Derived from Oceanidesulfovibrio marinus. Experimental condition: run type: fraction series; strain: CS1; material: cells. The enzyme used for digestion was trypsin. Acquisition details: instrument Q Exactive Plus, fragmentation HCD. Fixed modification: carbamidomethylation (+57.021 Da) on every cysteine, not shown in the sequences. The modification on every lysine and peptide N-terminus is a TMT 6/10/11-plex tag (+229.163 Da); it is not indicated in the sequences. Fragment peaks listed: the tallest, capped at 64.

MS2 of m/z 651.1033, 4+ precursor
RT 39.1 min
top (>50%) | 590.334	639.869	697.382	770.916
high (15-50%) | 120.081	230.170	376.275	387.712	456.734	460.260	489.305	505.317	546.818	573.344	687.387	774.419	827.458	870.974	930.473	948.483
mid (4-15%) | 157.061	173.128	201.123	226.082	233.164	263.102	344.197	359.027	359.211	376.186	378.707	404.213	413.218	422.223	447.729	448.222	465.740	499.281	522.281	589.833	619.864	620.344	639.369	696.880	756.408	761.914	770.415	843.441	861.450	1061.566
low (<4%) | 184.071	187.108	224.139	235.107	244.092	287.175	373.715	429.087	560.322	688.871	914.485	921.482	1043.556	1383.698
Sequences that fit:
- ETLNSSSLFDVSDKDEK (99%)
Mods: only the fixed ones
Molecular formula: C104[13C]12H188N23[15N]3O40
Theoretical neutral mass: 2600.3790 Da
Error: +2.0 ppm
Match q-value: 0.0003
Protein's organism: Oceanidesulfovibrio marinus
Observed mass: 2600.384 Da
Fragment matches: 770.916 y9++ | 697.382 y8++ | 590.334 y6++ | 639.869 y7++ | 930.473 b7-H2O | 489.305 y4++ | 687.387 b4 | 120.081 Imm-F | 573.344 b3 | 948.483 b7 | 546.818 y5++ | 827.458 y10++ | 505.317 y2 | 870.974 y11++ | 230.170 whole tag | 774.419 b5 | 460.260 b2 | 376.275 y1 | 620.344 y3 | 1061.566 b8 | 861.450 b6 | 263.102 internal FD | 173.128 internal SL-CO | 843.441 b6-H2O | 756.408 b5-H2O | 761.914 y9-H2O++ | 201.123 internal SL | 376.186 internal LFD | 359.211 b1 | 1043.556 b8-H2O | 187.108 internal VS | 914.485 y12++ | 235.107 internal FD-CO | 688.871 y8-NH3++ | 560.322 internal SDK